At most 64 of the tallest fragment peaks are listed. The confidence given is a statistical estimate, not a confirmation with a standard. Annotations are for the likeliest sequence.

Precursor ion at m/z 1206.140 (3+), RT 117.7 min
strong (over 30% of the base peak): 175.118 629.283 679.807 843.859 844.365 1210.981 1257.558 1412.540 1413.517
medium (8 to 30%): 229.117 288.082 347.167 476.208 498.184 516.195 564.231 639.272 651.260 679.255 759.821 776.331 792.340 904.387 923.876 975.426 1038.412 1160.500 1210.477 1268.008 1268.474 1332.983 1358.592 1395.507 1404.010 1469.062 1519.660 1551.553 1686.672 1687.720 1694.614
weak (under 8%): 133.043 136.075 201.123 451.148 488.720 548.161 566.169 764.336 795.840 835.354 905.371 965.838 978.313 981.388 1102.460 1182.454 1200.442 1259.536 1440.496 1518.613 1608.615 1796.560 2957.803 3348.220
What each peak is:
m/z 133.043: C(cam) immonium
m/z 136.075: Y immonium
m/z 175.118: y1
m/z 201.123: a2
m/z 229.117: b2
m/z 288.082: int. DDG
m/z 347.167: y3
m/z 451.148: int. DGDY
m/z 476.208: y4
m/z 498.184: b5-H2O
m/z 516.195: b5
m/z 629.283: y11^2+
m/z 639.272: y5
m/z 651.260: a6
m/z 679.255: b6
m/z 679.807: y12^2+
m/z 759.821: y13^2+
m/z 776.331: y6
m/z 792.340: b7
m/z 835.354: y15-NH3^2+
m/z 843.859: y15^2+
m/z 844.365: y15^2+ 13C
m/z 904.387: y7
m/z 923.876: y16^2+
m/z 975.426: y8
m/z 1160.500: y10
m/z 1210.477: y21^2+
m/z 1210.981: y21^2+ 13C
m/z 1257.558: y11
m/z 1358.592: y12
m/z 1404.010: y24-NH3^2+
m/z 1412.540: y24^2+
m/z 1469.062: y25^2+
Assignment: LDDGDYLC[Carbamidomethyl]EDGC[Carbamidomethyl]QNNC[Carbamidomethyl]PAC[Carbamidomethyl]TPGQAQHYEGDR selected as M+1 - medium; else LDDGDYLC[Carbamidomethyl]EDGC[Carbamidomethyl]QNN[Deamidated]C[Carbamidomethyl]PAC[Carbamidomethyl]TPGQAQHYEGDR - very low
The extra dalton could be deamidation or an isotope peak.
Precursor neutral mass: 3615.398 Da (M+1 peak)

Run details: Derived from Homo sapiens. Proteins were cut into peptides with trypsin. The fragmentation method was HCD.